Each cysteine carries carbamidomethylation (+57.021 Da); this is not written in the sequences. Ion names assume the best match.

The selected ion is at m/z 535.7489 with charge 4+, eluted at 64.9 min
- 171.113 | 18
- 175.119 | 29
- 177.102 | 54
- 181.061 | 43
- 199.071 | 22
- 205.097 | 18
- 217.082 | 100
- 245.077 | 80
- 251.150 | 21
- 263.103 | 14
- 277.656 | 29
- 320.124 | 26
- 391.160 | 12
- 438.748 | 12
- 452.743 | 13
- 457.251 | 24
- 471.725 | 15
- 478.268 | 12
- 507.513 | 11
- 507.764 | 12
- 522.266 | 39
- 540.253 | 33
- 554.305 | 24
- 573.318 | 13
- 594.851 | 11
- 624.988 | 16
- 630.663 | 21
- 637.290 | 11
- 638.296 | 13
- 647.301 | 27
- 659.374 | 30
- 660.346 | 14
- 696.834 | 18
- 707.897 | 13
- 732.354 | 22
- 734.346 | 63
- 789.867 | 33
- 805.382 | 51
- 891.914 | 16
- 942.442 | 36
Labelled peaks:
  175.119 y1+ +R
  522.266 y4+ +FAE
  637.290 y5+ +D
  734.346 y6+ +P
  805.382 y7+ +A
  942.442 y8+ +H
  471.725 y8++
  540.253 y9++ +H
  647.301 y11++ +VD
  696.834 y12++ +V
  732.354 y13++ +A
  789.867 y14++ +D
  891.914 y16++ +GF
  245.077 b2+ +DE
  638.296 y11-H2O++
  217.082 a2+
  171.113 LG internal
  177.102 GF-CO internal
  205.097 GF internal
  263.103 FD internal
  320.124 GFD internal
  391.160 GFDA internal
Peptide call: DELGFDAVVDHHAPDFAER [very strong, 99%]
PTMs: none; Formula: C94H134N26O32; Calculated mass: 2138.9657 Da; Share of listed intensity explained: 68%; Bonds covered: 13 of 18; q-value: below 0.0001; Protein match: Oxidoreductase, zinc-binding dehydrogenase family (MXAN_3170, Q1D7K0); Precursor neutral mass: 2138.966 Da

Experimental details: The sample analysed here came from Myxococcus xanthus DK 1622. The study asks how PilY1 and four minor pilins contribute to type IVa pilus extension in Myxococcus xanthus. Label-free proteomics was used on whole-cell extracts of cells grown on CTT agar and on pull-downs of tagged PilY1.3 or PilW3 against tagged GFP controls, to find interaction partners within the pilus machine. Sample details: strain: DK1622 derivative. Protein cleavage by trypsin. Instrument for these spectra: Q Exactive.